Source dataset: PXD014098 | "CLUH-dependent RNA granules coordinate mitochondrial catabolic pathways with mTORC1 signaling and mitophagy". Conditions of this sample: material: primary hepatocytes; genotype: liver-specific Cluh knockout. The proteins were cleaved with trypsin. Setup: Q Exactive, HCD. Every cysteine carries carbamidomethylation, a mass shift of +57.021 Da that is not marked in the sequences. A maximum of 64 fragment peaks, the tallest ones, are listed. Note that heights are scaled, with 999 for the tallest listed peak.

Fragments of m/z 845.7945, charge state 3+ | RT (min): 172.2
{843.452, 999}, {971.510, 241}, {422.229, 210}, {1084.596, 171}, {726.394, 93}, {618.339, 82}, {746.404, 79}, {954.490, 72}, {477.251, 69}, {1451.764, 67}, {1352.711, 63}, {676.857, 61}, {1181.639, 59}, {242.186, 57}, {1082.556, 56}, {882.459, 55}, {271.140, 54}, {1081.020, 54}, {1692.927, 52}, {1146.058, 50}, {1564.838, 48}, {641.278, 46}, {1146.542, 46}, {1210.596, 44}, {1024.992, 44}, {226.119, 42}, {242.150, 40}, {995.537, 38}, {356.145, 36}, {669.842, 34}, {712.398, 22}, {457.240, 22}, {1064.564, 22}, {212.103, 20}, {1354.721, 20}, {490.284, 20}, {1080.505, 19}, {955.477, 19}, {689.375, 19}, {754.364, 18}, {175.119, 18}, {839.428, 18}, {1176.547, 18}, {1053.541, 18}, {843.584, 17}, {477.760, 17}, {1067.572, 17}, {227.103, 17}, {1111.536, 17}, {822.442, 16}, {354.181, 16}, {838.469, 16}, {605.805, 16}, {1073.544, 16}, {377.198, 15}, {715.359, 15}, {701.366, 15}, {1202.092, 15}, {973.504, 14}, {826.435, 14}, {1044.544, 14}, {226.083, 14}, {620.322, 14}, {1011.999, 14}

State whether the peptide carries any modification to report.
Yes, record deamidation on Q5.

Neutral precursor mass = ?
Evaluating 3 × (m/z − 1.00728) gives 2534.362 Da.

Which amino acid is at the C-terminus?
Arginine, R.

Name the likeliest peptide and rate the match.
LKPEQ[Deamidated]LGDISVGNVLQPGAGAIMAR, 90%

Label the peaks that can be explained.
y1 = 175.12, internal-QP = 226.12, internal-PE = 227.10, internal-LQ = 242.15, b2 = 242.19, internal-VGN = 271.14, internal-PEQ[Deamidated] = 356.15, y3 = 377.20, y9(2+) = 422.23, y4 = 490.28, y6 = 618.34, internal-PEQ[Deamidated]LGD = 641.28, b13(2+) = 676.86, y7 = 689.38, b14(2+) = 726.39, y8 = 746.40, y9-17 = 826.44, y9 = 843.45, b8 = 882.46, y10-17 = 954.49, y10 = 971.51, b9 = 995.54, b10-18 = 1064.56, y11-17 = 1067.57, b10 = 1082.56, y11 = 1084.60, b11 = 1181.64, b13 = 1352.71, y14 = 1354.72, b14 = 1451.76, b15 = 1564.84, b16 = 1692.93

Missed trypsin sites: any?
No missed cleavages.

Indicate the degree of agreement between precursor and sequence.
The error is +3.6 ppm relative to the theoretical m/z of 845.7915.